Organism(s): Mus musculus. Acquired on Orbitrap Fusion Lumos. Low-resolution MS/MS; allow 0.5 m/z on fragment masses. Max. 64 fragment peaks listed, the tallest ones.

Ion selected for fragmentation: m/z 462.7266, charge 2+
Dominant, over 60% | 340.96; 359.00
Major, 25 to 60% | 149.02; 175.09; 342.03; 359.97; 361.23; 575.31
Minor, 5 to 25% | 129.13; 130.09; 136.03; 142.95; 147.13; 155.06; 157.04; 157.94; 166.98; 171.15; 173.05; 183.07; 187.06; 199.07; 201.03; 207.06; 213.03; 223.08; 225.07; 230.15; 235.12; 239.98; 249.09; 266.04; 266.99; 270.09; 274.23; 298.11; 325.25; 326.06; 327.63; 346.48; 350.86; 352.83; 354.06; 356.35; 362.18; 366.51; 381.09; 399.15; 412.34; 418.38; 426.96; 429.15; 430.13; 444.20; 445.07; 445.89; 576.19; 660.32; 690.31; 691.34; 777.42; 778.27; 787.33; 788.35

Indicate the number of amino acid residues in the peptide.
The peptide is 8 residues long.

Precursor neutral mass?
Using (m/z − 1.00728) × 2, the mass is 923.439 Da.

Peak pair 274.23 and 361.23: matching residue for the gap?
Observed 87.00, residue mass 87.03, matched to serine (S).

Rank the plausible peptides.
M[Oxidation]SDLTSVR
Estimated confidence: confident
Alternatives: none found

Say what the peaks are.
575.31 = y5 | 175.09 = y1 | 361.23 = y3 | 777.42 = y7 | 690.31 = y6 | 207.06 = a2 | 576.19 = y5 iso1 | 235.12 = b2 | 778.27 = y7 iso1 | 444.20 = y4-H2O | 157.04 = y1-H2O | 274.23 = y2 | 362.18 = y3 iso1